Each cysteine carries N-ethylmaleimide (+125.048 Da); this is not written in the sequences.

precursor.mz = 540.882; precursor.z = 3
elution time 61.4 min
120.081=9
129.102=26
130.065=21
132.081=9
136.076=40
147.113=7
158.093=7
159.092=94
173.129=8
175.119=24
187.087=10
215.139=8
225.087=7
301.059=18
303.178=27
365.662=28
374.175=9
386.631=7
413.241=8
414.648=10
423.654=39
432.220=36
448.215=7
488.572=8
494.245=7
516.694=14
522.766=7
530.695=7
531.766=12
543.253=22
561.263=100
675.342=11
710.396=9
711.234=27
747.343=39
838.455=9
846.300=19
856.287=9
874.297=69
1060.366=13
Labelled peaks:
y1	175.119
y2	303.178
y3	432.220
y4	561.263
y5	747.343
y5(2+)	374.175
b8	711.234
b9	874.297
b10(2+)	530.695
y1-NH3	158.093
y4-H2O	543.253
y5-NH3(2+)	365.662
b9-H2O	856.287
a9	846.300
immonium Y	136.076
immonium W	159.092
Candidates, best first:
#1 GGDDHDGGYWEEQR (confidence 90%)
Modifications: none
Formula: C67H89N21O27
Calculated mass: 1619.6237 Da
Intensity explained: 67%
Bond coverage: 6 of 13
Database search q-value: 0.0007
Protein: Zinc-finger protein at 72D, isoform B (Zn72D, Q86BI3)
Residues: 430-443
Species: Drosophila melanogaster
Measured neutral mass: 1619.624 Da

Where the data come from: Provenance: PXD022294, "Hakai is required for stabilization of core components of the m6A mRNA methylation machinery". Sample source (organism): Drosophila melanogaster. The sample: strain: S2R+; material: cells; genotype: control knockdown (lacZ dsRNA). Protein cleavage by trypsin. Data were collected with HCD fragmentation on Q Exactive Plus.